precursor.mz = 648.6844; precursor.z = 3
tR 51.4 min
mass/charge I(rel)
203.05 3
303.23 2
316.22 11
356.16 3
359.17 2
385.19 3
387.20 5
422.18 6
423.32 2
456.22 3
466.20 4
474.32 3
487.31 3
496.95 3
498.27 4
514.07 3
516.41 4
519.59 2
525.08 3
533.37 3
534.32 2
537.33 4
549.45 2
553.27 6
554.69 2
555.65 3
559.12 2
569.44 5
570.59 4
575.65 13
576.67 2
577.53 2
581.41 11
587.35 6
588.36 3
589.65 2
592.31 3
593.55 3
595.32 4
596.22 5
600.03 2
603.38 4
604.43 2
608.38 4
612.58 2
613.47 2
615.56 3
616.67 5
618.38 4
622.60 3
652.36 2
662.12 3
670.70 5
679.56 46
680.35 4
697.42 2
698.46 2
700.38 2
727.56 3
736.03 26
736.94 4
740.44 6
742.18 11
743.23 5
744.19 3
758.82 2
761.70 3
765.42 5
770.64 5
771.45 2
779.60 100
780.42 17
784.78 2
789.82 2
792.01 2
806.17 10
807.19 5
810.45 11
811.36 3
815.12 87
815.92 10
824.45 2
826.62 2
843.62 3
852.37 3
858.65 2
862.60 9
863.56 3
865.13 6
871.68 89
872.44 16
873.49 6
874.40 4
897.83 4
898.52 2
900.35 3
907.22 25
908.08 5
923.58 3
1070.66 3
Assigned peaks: b2 = 203.05 | b3 = 316.22 | b4 = 387.20 | b5 = 474.32 | y16^3 = 581.41 | b6 = 587.35 | b6 iso1 = 588.36 | y12^2 = 679.56 | y6 = 697.42 | y13^2 = 736.03 | y14^2 = 779.60 | y15-H2O^2 = 806.17 | y15^2 = 815.12 | y16-H2O^2 = 862.60 | y16^2 = 871.68 | y17^2 = 907.22
Rank 1: MALASLANQFTVGKDHLK
Match confidence: 99%
Modified residues: none
Formula: C86H142N24O25S
Theoretical neutral mass: 1943.0299 Da
Precursor mass error: +0.8 ppm
Bonds covered: 7 of 17
Source protein: Phosphotransferase (TCDM_04644, V5BQ43)

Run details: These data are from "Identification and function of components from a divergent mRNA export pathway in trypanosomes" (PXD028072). Sampled organism(s): Trypanosoma cruzi Dm28c. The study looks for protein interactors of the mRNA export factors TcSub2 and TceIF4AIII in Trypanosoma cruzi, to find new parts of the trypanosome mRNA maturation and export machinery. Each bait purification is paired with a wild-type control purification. Recorded for this sample: strain: Dm28c; treatment: pull-down bait TcSub2. Proteolysis was carried out with trypsin. The mass spectrometer used for acquisition was LTQ Orbitrap XL ETD. The fragment scans are low resolution (about ±0.5 m/z).